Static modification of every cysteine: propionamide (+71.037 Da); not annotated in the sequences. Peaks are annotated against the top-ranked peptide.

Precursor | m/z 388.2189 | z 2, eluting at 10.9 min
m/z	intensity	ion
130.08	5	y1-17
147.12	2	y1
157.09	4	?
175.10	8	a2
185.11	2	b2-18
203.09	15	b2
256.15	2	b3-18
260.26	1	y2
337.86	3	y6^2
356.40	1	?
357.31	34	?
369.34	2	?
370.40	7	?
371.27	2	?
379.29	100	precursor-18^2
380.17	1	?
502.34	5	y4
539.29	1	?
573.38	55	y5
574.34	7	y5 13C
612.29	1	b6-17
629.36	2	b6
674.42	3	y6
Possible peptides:
1. TTANQIK	0.99
Elemental formula: C32H58N10O12
Monoisotopic mass: 774.4236 Da
Precursor mass error: -0.4 ppm
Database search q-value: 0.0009
Measured neutral mass: 774.423 Da
Residues the ladder does not order: N4-Q5

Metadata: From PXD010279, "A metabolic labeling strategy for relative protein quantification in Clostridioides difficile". The sample was prepared from Clostridioides difficile 630. Cytosolic protein from sonicated cells, 14N sample mixed 1:1 with 15N heavy standard, SDS-PAGE with 10 gel slices, in-gel trypsin digestion, iRT peptides; nanoLC C18 80 min gradient, LTQ Orbitrap Velos Pro, top-20 DDA. Experimental condition: strain: 630Δerm; material: cells; extract: cytosolic protein fraction; medium: brain heart infusion (BHI) complex medium; time: late exponential phase; internal standard: 15N-labelled cells grown on 15N-CDCM. The digesting enzyme was trypsin. Which instrument and fragmentation? LTQ Orbitrap Velos and CID. Fragment masses are of low resolution, good to about 0.5 m/z.